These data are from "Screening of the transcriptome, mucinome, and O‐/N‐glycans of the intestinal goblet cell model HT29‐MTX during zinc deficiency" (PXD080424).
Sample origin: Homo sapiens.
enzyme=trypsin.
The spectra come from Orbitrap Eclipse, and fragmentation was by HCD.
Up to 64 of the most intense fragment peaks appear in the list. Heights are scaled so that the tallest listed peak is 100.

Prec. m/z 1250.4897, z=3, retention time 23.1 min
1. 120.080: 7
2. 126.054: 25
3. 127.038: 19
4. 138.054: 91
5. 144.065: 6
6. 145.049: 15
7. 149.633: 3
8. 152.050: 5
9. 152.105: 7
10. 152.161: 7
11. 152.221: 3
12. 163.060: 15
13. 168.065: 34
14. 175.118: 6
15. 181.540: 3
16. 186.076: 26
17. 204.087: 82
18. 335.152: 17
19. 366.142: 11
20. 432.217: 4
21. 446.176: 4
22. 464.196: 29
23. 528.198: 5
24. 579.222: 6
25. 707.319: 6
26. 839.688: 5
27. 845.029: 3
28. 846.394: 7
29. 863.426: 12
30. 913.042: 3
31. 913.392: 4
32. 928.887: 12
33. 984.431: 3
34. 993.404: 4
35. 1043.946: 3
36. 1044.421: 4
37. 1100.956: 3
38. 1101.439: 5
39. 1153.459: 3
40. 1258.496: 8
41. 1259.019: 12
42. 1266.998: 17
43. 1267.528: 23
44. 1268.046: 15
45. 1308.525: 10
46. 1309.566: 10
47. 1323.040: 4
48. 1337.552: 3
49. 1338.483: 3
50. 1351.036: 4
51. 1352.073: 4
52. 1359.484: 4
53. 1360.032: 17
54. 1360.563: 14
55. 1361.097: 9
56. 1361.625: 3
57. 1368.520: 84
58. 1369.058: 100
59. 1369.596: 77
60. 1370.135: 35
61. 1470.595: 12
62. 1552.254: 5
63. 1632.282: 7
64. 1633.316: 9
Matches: no reliable match
Measured neutral mass: 3748.447 Da